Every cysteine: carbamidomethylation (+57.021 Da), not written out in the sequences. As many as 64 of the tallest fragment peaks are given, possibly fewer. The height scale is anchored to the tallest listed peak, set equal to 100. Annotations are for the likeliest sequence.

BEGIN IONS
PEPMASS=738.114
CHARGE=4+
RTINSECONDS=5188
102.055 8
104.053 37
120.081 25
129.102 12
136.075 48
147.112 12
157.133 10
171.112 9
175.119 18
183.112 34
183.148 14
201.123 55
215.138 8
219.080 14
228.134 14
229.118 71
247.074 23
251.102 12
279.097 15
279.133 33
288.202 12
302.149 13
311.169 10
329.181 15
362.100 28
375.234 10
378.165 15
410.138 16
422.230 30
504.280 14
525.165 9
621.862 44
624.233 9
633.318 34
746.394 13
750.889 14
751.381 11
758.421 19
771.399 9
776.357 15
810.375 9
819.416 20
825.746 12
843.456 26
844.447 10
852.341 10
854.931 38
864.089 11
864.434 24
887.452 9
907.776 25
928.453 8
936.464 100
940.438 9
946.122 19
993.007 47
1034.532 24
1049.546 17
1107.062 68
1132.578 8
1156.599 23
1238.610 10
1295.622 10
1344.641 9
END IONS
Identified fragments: {"936.464": "y16^2", "229.118": "b2", "1107.062": "y19^2", "201.123": "a2", "136.075": "immonium Y", "993.007": "y17^2", "854.931": "y15^2", "104.053": "immonium M", "633.318": "y5", "422.230": "y7^2", "362.100": "internal DMD", "843.456": "y7", "907.776": "y23^3", "247.074": "internal DM", "1156.599": "y20^2", "819.416": "y14^2", "946.122": "y24^3", "175.119": "y1", "1049.546": "y18^2", "410.138": "internal MDY", "378.165": "internal DYV", "279.097": "internal DY", "219.080": "internal DM-CO", "750.889": "y13^2", "504.280": "y4", "746.394": "y6", "825.746": "y21^3", "251.102": "internal DY-CO", "864.089": "y22^3", "375.234": "y3", "852.341": "b7", "525.165": "internal DMDY", "771.399": "y20^3", "102.055": "immonium E", "1132.578": "y10"}
Rank 1: LDMDYVDLIYAHRPDTSTPIEETVR
ID confidence: 99%
Modified residues: none | Formula: C129H201N33O44S | Calculated monoisotopic mass: 2948.4226 Da | Bond coverage: 19 of 24 | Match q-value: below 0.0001 | From protein: Probable voltage-gated potassium channel subunit beta (AXG93_4102s1030, A0A176VXZ8) | Measured neutral mass: 2948.427 Da

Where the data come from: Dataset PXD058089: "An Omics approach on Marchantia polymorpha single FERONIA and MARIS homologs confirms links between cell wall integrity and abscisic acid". Origin (species): Marchantia polymorpha. Protease for the digest: trypsin. Instrument: Q Exactive Plus (fragmentation by HCD).